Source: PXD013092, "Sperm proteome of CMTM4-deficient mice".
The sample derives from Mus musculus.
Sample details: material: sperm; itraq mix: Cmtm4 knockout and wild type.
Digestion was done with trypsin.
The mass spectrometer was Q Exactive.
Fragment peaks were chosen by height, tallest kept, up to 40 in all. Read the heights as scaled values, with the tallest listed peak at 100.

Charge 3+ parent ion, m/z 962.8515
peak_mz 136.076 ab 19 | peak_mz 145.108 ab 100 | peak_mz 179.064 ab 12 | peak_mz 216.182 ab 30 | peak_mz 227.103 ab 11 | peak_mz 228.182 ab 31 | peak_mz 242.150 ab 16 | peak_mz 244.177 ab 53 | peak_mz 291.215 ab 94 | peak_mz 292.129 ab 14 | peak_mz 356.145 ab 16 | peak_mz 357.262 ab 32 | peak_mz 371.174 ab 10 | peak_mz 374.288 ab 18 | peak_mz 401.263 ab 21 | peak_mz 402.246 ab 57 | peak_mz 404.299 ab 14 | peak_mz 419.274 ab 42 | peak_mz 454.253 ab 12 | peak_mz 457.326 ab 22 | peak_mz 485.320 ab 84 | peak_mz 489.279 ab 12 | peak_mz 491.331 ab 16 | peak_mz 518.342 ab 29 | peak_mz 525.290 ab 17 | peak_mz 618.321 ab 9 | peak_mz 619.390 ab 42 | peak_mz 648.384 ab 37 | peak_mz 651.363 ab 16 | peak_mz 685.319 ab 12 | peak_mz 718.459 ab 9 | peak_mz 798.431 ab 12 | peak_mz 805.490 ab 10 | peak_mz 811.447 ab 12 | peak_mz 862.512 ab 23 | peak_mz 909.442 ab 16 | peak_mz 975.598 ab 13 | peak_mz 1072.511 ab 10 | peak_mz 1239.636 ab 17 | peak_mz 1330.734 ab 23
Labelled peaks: {"y1+ +K(+144.10)": 291.22, "y2+ +Q": 419.27, "y3+ +V": 518.34, "y4+ +T": 619.39, "y5+ +V": 718.46, "y6+ +S": 805.49, "y7+ +G": 862.51, "y8+ +L": 975.60, "y11+ +PEE": 1330.73, "b1+ +(+144.10)-V": 244.18, "b2+ +L": 357.26, "b3+ +Q": 485.32, "b4+ +Y": 648.38, "b5+ +Y": 811.45, "y2-H2O+": 401.26, "y2-NH3+": 402.25, "a1+": 216.18, "a3+": 457.33, "int(PE)": 227.10, "int(LQ)": 242.15, "int(QY)": 292.13, "int(PEE)": 356.15, "int(SEK(+144.10))": 489.28, "int(ESEK(+144.10))": 618.32, "imm Y": 136.08, "cleaved tag": 145.11}
Plausible peptides:
  (+144.10)-VLQYYQESEK(+144.10)PEELGSVTVQK(+144.10)	0.99
PTMs: an iTRAQ 4-plex tag on the N-terminus, an iTRAQ 4-plex tag on K10 and an iTRAQ 4-plex tag on K21; Theoretical neutral mass: 2885.5388 Da; Precursor error: -2.1 ppm; Explained intensity: 80%; Measured neutral mass: 2885.533 Da; Residues whose order the peaks leave open: Q6-K10, P11-E13